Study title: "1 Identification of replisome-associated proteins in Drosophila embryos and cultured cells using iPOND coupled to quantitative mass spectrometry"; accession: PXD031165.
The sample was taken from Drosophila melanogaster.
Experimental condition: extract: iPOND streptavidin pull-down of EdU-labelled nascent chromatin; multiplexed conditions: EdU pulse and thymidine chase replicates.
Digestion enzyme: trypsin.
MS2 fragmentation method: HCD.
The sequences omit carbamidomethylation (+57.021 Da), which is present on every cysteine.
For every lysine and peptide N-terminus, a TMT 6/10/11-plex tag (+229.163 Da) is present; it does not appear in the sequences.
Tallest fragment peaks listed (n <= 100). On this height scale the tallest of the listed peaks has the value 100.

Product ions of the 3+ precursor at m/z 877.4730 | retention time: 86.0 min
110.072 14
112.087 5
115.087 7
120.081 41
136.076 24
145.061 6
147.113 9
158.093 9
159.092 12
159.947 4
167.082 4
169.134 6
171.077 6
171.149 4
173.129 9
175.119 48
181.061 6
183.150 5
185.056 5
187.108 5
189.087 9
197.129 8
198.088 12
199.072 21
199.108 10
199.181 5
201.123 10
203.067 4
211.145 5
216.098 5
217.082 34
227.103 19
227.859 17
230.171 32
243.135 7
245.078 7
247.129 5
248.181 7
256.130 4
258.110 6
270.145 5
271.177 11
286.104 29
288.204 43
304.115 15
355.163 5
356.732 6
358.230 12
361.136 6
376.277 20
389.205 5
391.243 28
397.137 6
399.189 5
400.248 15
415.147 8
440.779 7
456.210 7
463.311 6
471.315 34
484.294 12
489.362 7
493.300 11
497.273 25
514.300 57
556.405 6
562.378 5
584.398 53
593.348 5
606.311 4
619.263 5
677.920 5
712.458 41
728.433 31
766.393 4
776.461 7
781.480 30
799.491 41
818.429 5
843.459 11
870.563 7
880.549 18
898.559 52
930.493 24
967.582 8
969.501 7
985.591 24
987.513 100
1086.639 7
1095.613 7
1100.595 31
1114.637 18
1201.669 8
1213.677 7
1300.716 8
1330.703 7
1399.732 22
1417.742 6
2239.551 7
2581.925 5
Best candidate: QLIQSVSESESLLGSDTLPELR
Match probability: 0.99
Mods: only the fixed ones
Formula: C110[13C]4H193N28[15N]O41
Error: -1.6 ppm
Explained intensity: 72%
Cleavages seen: 19 of 21
Protein match: Zinc finger protein swm (swm, Q9VIV2)
Taxon: Drosophila melanogaster
Observed mass: 2629.397 Da
Order not shown by the fragments: T17-L18, P19-E20
Peaks accounted for:
mz,ion
175.119,y1
288.204,y2
514.300,y4
728.433,y6
843.459,y7
930.493,y8
987.513,y9
1100.595,y10
1213.677,y11
1300.716,y12
358.230,b1
471.315,b2
584.398,b3
712.458,b4
799.491,b5
898.559,b6
985.591,b7
1114.637,b8
1201.669,b9
1330.703,b10
1417.742,b11
158.093,y1-NH3
271.177,y2-NH3
497.273,y4-NH3
969.501,y9-H2O
781.480,b5-H2O
880.549,b6-H2O
967.582,b7-H2O
1399.732,b11-H2O
556.405,a3
870.563,a6
1086.639,a8
145.061,int(GS)
173.129,int(SL-CO)
183.150,int(LP-CO)
185.056,int(SD-H2O)
187.108,int(SV)
189.087,int(SE-CO)
198.088,int(QS-H2O)
199.072,int(SE-H2O)
199.108,int(PE-CO)
201.123,int(SL)
203.067,int(SD)
211.145,int(LP)
216.098,int(QS)
217.082,int(SE)
227.103,int(PE)
243.135,int(EL)
286.104,int(SES-H2O)
304.115,int(SES)
361.136,int(GSDT)
112.087,R-NH3 immonium
230.171,intact tag